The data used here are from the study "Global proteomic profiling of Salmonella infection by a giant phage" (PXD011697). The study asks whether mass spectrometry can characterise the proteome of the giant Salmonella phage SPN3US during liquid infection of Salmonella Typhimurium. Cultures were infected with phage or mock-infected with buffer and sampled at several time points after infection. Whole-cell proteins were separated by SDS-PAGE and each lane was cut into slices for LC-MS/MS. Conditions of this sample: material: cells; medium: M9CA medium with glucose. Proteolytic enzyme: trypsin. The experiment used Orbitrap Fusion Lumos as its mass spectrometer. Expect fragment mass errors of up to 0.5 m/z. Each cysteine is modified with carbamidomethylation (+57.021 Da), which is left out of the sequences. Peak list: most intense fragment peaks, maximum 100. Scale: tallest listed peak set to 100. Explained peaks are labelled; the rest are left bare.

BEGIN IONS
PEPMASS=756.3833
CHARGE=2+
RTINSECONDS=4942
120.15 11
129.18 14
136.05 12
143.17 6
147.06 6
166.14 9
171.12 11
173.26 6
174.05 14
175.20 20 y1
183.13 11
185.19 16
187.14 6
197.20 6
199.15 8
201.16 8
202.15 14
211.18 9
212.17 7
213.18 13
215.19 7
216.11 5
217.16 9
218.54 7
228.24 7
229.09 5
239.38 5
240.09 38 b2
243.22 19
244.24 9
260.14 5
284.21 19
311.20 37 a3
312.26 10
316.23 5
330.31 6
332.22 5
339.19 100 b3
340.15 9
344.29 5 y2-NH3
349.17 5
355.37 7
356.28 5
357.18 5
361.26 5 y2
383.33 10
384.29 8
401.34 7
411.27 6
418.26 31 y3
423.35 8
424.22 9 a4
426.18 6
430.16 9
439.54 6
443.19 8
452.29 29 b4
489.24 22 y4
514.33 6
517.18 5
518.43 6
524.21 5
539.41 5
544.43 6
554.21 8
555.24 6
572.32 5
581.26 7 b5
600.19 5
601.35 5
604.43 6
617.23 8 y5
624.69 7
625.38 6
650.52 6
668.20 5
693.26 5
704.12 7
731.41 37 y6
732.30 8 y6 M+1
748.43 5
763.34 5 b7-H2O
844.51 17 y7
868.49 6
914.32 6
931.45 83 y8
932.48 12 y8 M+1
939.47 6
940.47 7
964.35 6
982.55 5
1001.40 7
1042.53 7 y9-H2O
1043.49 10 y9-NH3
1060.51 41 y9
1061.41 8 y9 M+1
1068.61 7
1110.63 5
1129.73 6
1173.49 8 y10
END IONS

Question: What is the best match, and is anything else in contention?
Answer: [Gln->pyro-Glu]-QQVLESLNQAGWR
Estimated confidence: 99%

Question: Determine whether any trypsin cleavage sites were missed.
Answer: Zero missed sites.

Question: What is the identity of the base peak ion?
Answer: What appears at m/z 339.19 is b3, namely the first 3 residues (QQV), charge 1+.

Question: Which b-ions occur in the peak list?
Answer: b2, b3, b4 and b5.

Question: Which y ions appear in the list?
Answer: y1, y2, y3, y4, y5, y6, y7, y8, y9 and y10.